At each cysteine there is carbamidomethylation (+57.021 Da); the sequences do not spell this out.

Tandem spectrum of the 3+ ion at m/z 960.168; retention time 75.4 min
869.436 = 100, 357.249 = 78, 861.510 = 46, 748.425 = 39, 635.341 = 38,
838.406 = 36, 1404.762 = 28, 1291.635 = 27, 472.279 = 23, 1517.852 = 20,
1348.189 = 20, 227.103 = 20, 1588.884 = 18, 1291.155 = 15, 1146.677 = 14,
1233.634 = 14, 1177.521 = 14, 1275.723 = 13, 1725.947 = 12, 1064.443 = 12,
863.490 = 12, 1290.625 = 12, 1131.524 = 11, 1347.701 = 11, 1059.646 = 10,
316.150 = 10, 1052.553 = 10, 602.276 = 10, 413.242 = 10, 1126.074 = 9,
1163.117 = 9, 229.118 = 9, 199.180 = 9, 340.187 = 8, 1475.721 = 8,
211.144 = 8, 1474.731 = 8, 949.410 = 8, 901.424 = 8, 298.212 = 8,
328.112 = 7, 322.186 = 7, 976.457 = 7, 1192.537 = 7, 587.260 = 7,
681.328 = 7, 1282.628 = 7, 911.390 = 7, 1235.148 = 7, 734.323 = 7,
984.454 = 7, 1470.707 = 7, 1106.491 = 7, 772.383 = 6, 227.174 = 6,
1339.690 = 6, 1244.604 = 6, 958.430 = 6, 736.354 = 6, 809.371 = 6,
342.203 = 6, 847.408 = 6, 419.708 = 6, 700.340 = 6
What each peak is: 199.180 (internal LL-CO); 211.144 (internal PI); 227.174 (internal LL); 229.118 (internal LD); 298.212 (b3); 316.150 (internal LDS); 322.186 (internal HAI); 342.203 (internal LLD); 357.249 (y3); 413.242 (b4); 472.279 (y4); 635.341 (y5); 681.328 (b12++); 748.425 (y6); 861.510 (y7); 901.424 (b16-H2O++); 1052.553 (y18++); 1059.646 (y9); 1126.074 (y19++); 1146.677 (y10); 1233.634 (y21++); 1275.723 (y11); 1282.628 (y22-NH3++); 1290.625 (b11); 1291.155 (y22++); 1347.701 (y23++); 1404.762 (y12); 1474.731 (b13); 1517.852 (y13); 1588.884 (y14); 1725.947 (y15)
Putative peptide: ALLDSQFSYQHAIEESVVLIYDPIK (very high)
Calculated mass: 2877.4800 Da | Bond coverage: 17 of 24 | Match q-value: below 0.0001 | Neutral mass: 2877.482 Da

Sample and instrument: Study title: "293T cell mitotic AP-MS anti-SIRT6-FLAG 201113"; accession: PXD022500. The biological source of the sample is Homo sapiens. The sample: strain: HEK293T; material: cells; treatment: paclitaxel (mitotic arrest); time: mitosis; medium: DMEM with 10% fetal bovine serum; extract: anti-FLAG immunoprecipitation, in-gel digest. Digestion protease: trypsin. How were the spectra acquired? On Q Exactive HF, using HCD.